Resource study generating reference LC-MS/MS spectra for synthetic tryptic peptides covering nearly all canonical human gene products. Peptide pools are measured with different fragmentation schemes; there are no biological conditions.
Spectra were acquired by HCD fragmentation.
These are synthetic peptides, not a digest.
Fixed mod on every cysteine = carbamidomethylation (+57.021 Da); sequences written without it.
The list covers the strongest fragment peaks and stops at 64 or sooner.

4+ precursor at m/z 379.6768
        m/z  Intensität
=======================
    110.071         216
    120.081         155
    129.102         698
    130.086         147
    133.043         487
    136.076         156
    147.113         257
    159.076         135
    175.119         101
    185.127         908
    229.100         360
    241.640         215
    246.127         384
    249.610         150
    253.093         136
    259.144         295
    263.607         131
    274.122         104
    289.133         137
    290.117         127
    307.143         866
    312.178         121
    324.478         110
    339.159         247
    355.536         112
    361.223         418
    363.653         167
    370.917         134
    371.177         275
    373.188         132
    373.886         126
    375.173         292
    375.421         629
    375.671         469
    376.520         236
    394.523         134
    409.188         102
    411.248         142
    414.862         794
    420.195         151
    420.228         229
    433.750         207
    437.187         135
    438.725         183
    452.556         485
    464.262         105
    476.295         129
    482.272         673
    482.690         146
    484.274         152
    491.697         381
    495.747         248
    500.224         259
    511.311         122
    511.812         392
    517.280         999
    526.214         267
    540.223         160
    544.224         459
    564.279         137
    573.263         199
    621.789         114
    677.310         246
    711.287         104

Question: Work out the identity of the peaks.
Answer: 147.11 [y1], 307.14 [y2], 420.23 [y3], 517.28 [y4], 259.14 [y4++], 677.31 [y5], 339.16 [y5++], 438.73 [y7++], 495.75 [y8++], 564.28 [y9++], 376.52 [y9+++], 621.79 [y10++], 414.86 [y10+++], 452.56 [y11+++], 274.12 [b2], 263.61 [b4++], 711.29 [b6], 420.20 [b7++], 129.10 [y1-H2O], 130.09 [y1-NH3], 289.13 [y2-H2O], 290.12 [y2-NH3], 491.70 [b8-NH3++], 540.22 [b9-NH3++], 133.04 [a1], 246.13 [a2], 375.17 [parent-H2O++++], 375.42 [parent-NH3++++], 253.09 [internal DH], 371.18 [internal CPL], 110.07 [immonium H], 375.67 [parent-NH3++++ M+1]

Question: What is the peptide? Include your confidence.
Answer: CLDHNAKCPLCK
Conf.: confident

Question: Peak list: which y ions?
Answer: y1, y2, y3, y4, y5, y7, y8, y9, y10 and y11.

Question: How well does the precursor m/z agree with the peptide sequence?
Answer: The calculated m/z comes out at 379.6771, for an error of -0.7 ppm.